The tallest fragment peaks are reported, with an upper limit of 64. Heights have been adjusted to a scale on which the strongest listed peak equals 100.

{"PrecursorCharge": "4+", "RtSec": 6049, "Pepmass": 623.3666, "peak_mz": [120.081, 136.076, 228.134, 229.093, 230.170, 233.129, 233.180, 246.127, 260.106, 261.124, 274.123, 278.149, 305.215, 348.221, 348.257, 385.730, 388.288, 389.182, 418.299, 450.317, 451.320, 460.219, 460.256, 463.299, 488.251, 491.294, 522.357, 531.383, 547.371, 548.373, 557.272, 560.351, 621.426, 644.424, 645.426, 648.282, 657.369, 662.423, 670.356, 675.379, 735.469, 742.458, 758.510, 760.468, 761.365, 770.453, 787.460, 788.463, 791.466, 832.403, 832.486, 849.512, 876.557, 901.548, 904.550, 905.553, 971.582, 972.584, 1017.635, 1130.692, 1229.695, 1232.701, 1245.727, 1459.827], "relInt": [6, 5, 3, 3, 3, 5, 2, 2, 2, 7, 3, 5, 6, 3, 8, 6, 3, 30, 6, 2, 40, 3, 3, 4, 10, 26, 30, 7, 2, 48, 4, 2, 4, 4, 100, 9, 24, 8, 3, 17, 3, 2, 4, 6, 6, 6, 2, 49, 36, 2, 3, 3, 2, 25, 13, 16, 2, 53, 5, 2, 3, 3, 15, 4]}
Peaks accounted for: 451.32 y1; 548.37 y2; 645.43 y3; 758.51 y4; 1130.69 y7; 491.29 b1; 675.38 b3; 788.46 b4; 901.55 b5; 972.58 b6; 1232.70 b8; 1459.83 b10; 657.37 b3-H2O; 770.45 b4-H2O; 463.30 a1; 560.35 a2; 760.47 a4; 1245.73 precursor++; 228.13 QV internal; 233.13 PY-CO internal; 246.13 C(+57.02)I-CO internal; 260.11 VC(+57.02) internal; 261.12 PY internal; 274.12 C(+57.02)I internal; 389.18 PYQ internal; 460.22 APYQ internal; 488.25 PYQV internal; 648.28 PYQVC(+57.02) internal; 761.37 PYQVC(+57.02)I internal; 136.08 immonium Y; 305.22 cleaved tag
Likeliest peptide: (+304.21)-WPSLLAPYQVC(+57.02)IIPPK(+304.21)
ID confidence: confident
Molecular formula: C107[13C]14H190N22[15N]4O27S | Theoretical neutral mass: 2489.4366 Da | Matched intensity: 72% | From protein: Probable proline--tRNA ligase, mitochondrial (Pars2, Q5M7W7) | Residues: 363-378 | Taxon: Rattus norvegicus | Order taken from the database: P2-S3, P7-Y8, C11-I12

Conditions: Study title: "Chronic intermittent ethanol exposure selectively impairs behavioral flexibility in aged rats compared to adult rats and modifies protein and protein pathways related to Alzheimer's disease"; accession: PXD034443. The sample analysed here came from Rattus norvegicus. Experimental condition: material: hippocampus; time: aged (70 weeks old at start); tmt mix: ethanol gavage and water gavage rats; fraction: 4. Digestion: trypsin. Spectra from Q Exactive HF.